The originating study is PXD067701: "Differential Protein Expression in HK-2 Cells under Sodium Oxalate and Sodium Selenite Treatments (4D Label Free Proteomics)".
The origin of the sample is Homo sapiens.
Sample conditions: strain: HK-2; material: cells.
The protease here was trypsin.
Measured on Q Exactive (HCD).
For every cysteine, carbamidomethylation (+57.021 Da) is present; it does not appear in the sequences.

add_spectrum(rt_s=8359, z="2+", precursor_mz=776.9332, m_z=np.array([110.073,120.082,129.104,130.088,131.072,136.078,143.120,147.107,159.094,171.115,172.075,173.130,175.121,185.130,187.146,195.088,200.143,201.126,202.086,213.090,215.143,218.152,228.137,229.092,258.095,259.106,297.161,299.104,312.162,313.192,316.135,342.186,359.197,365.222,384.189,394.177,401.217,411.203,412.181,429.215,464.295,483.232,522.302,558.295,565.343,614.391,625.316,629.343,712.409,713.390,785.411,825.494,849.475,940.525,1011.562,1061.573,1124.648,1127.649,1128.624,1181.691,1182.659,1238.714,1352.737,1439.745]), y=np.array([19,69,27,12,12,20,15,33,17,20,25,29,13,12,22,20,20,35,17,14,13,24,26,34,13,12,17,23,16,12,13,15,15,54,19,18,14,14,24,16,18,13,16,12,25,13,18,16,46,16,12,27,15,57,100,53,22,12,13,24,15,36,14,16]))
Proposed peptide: ISNGGLADIFTVFAK (confident)
Calculated monoisotopic mass: 1551.8297 Da
Precursor error: +14.3 ppm
Share of listed intensity explained: 53%
Cleavages seen: 10 of 14
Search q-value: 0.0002
From protein: Very long-chain specific acyl-CoA dehydrogenase, mitochondrial (ACADVL, P49748)
Position in protein: 250-264
Precursor neutral mass: 1551.852 Da
Cleavage: one end was not made by the enzyme
Peak identities: 218.152 y2, 365.222 y3, 464.295 y4, 565.343 y5, 712.409 y6, 825.494 y7, 940.525 y8, 1011.562 y9, 1124.648 y10, 1352.737 y13, 201.126 b2, 429.215 b5, 129.104 y1-18, 130.088 y1-17, 200.143 y2-18, 297.161 b3-18, 411.203 b5-18, 173.130 a2, 401.217 a5, 143.120 internal GL-28, 171.115 internal GL, 172.075 internal NG, 185.130 internal LA, 202.086 internal SN, 228.137 internal GGL, 259.106 internal SNG, 120.082 imm F